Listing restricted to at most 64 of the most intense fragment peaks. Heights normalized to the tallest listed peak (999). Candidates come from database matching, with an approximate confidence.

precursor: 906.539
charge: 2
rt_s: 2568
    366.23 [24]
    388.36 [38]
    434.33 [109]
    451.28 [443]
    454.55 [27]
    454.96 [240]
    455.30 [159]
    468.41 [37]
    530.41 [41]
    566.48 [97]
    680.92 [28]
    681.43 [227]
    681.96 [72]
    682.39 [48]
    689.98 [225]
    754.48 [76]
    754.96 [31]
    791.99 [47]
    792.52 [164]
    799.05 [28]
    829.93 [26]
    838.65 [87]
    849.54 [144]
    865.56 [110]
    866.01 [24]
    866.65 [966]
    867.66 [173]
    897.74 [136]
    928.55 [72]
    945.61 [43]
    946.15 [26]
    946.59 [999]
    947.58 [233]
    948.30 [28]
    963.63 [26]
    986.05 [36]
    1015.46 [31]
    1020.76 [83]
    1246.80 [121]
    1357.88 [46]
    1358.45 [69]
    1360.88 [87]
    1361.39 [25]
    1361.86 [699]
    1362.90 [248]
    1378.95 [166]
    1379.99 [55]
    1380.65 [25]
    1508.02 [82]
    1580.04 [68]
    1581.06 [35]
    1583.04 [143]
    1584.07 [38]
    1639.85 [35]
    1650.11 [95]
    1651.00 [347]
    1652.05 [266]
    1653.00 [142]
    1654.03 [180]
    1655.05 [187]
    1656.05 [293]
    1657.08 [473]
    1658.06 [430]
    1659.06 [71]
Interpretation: (+304.21)-EK(+304.21)PGPEDK(+304.21)
Estimated confidence: 0.99
Chemical formula: C62[13C]21H137N13[15N]6O24; Cleavages seen: 6 of 7; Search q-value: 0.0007; Taxon: Macaca mulatta
Fragment assignments:
b1 434.33
y1 451.28
y2 566.48
y7++ 689.98
y4 792.52
a2 838.65
y5 849.54
b2 866.65
b2 iso1 867.66
parent-H2O++ 897.74
y6-H2O 928.55
b3-H2O 945.61
y6 946.59
y6 iso1 947.58
b3 963.63
b4 1020.76
b6 1246.80
y7-H2O 1360.88
b7 1361.86
b7 iso1 1362.90
y7 1378.95
y7 iso1 1379.99

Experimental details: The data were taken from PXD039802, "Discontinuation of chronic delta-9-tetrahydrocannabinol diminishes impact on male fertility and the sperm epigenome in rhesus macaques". Species: Macaca mulatta. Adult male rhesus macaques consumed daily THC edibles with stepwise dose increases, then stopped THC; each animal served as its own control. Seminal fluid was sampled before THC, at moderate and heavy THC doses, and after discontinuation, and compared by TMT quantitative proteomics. Conditions of this sample: run type: fraction series; material: seminal fluid; mixed conditions: pre-THC, moderate THC, heavy THC and post-discontinuation samples plus pooled reference. Peptides were generated by digestion with trypsin. Measured on Orbitrap Fusion. Low-resolution MS/MS; allow 0.5 m/z on fragment masses.